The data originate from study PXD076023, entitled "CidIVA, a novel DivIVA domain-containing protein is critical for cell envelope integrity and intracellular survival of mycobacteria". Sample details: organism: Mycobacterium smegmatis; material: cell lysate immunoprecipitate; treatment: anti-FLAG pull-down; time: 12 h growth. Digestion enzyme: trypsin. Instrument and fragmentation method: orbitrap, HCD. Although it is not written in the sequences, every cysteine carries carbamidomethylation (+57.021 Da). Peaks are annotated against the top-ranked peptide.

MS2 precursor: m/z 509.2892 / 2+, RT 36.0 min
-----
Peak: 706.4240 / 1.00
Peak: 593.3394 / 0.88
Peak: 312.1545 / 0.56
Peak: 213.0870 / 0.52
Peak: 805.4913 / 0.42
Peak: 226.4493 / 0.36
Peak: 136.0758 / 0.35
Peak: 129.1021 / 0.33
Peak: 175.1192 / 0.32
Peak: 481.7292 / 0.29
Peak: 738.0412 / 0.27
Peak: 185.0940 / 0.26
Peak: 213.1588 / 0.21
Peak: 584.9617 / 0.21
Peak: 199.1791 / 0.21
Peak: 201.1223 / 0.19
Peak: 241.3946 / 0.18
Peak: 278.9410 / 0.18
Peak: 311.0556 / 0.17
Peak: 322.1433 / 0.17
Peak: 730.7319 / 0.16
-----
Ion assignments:
136.08,Y immonium
175.12,y1
185.09,a2
213.09,b2
213.16,int VL
312.15,b3
593.34,y5
706.42,y6
805.49,y7
Peptide matches:
  DPVLYVVGR (confidence 99%)
PTMs: none
Formula: C47H76N12O13
Calculated monoisotopic mass: 1016.5655 Da
Precursor error: -1.6 ppm
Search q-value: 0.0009
Stretches of unproven order: D1-P2, Y5-G8